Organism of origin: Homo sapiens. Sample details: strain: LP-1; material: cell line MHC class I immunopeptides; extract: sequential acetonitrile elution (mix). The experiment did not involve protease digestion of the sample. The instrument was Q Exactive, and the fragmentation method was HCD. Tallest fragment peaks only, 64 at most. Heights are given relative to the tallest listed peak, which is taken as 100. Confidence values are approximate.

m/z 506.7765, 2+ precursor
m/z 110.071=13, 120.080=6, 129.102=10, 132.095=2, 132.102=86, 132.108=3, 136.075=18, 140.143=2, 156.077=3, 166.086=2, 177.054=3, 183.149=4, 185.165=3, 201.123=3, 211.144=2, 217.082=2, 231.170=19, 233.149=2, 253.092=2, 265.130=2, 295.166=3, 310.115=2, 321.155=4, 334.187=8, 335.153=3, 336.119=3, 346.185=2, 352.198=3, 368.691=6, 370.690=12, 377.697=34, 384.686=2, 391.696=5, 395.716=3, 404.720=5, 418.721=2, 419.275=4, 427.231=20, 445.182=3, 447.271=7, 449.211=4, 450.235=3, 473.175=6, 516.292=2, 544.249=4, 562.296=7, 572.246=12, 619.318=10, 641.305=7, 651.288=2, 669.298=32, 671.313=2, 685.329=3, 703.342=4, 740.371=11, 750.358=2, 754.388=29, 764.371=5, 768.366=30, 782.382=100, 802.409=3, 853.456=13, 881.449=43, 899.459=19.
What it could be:
  IPVHDGYVL (prob. 99%)
Formula: C48H73N11O13
Calculated monoisotopic mass: 1011.5389 Da
Share of listed intensity explained: 68%
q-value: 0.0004
Assignments:
| m/z | ion |
|---|---|
| 110.071 | imm(H) |
| 132.102 | y_1 |
| 136.075 | imm(Y) |
| 183.149 | a_2 |
| 211.144 | b_2 |
| 231.170 | y_2 |
| 253.092 | internal-HD |
| 310.115 | internal-HDG |
| 334.187 | internal-PVH |
| 336.119 | internal-DGY |
| 391.696 | b_7^2+ |
| 419.275 | a_4 |
| 447.271 | b_4 |
| 449.211 | internal-PVHD |
| 450.235 | y_8^2+ |
| 473.175 | internal-HDGY |
| 562.296 | b_5 |
| 619.318 | b_6 |
| 669.298 | internal-PVHDGY |
| 685.329 | y_6-H2O |
| 703.342 | y_6 |
| 754.388 | a_7 |
| 764.371 | b_7-H2O |
| 782.382 | b_7 |
| 802.409 | y_7 |
| 853.456 | a_8 |
| 881.449 | b_8 |
| 899.459 | y_8 |